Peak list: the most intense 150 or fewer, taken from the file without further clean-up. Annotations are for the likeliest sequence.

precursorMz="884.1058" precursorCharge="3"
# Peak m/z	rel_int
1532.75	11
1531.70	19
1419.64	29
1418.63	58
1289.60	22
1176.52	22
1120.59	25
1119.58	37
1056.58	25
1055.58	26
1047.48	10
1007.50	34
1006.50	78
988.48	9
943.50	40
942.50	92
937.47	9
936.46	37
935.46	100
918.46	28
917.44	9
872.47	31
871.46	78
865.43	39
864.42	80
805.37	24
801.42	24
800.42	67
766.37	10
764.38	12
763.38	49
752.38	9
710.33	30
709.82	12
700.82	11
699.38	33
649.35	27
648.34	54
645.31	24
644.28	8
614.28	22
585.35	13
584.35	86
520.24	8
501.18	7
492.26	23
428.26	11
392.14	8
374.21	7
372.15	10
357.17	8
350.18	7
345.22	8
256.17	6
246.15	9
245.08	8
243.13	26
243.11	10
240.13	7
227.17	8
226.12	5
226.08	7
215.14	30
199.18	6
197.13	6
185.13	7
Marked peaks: 246.15 (y2), 345.22 (y3), 492.26 (y4), 648.34 (y6), 763.38 (y7), 864.42 (y8), 935.46 (y9), 1006.50 (y10), 1119.58 (y11), 243.13 (b2), 357.17 (b3), 614.28 (b5), 1289.60 (b11), 645.31 (b11^2), 1418.63 (b12), 709.82 (b12^2), 1531.70 (b13), 766.37 (b13^2), 428.26 (y4-CH4SO), 584.35 (y6-CH4SO), 699.38 (y7-CH4SO), 800.42 (y8-CH4SO), 871.46 (y9-CH4SO), 917.44 (y9-H2O), 942.50 (y10-CH4SO), 988.48 (y10-H2O), 1055.58 (y11-CH4SO), 700.82 (b12-H2O^2), 215.14 (a2), 185.13 (internal-LA), 199.18 (internal-IL-CO), 227.17 (internal-IL), 243.11 (internal-NQ), 245.08 (internal-DE), 256.17 (internal-LAA), 372.15 (internal-ENQ), 392.14 (internal-FDE), 520.24 (internal-KFDE), 585.35 (y6-CH4SO iso1), 649.35 (y6 iso1), 764.38 (y7 iso1), 801.42 (y8-CH4SO iso1), 865.43 (y8 iso1), 872.47 (y9-CH4SO iso1), 936.46 (y9 iso1), 943.50 (y10-CH4SO iso1), 1007.50 (y10 iso1), 1056.58 (y11-CH4SO iso1), 1120.59 (y11 iso1), 1419.64 (b12 iso1)
Candidate: IENQEGLDKFDEILAATDGVM[+15.9949]VAR, 0.99
Calculated monoisotopic mass: 2649.2956 Da
Precursor error: -0.0 ppm
Matched intensity: 88%
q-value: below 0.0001
Precursor neutral mass: 2649.296 Da

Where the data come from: Sampled organism(s): Phaeocystis antarctica. Proteins were proteolysed with trypsin. Instrument: Q Exactive.